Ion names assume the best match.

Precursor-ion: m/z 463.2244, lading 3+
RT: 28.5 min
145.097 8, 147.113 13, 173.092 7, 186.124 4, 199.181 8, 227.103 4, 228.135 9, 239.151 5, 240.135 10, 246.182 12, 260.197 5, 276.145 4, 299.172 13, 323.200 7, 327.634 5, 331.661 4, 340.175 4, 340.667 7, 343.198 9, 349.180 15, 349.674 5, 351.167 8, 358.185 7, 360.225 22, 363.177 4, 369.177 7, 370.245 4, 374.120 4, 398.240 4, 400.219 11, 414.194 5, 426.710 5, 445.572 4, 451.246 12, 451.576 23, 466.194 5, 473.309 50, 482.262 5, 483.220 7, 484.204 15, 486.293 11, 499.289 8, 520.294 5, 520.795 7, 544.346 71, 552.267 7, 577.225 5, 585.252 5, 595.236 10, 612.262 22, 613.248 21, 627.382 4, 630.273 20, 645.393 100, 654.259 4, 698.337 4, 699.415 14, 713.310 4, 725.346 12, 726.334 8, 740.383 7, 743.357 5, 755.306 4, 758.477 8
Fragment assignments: no assignments
Sequence: unassigned
Measured neutral mass: 1386.651 Da

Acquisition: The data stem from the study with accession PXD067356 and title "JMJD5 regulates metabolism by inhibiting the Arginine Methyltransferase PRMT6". Species in the dataset: Homo sapiens and Mus musculus. Recorded for this sample: genotype: JMJD5 catalytically dead mutant. The enzyme used for digestion was trypsin. MS2 spectra: HCD, acquired on Orbitrap Fusion Lumos.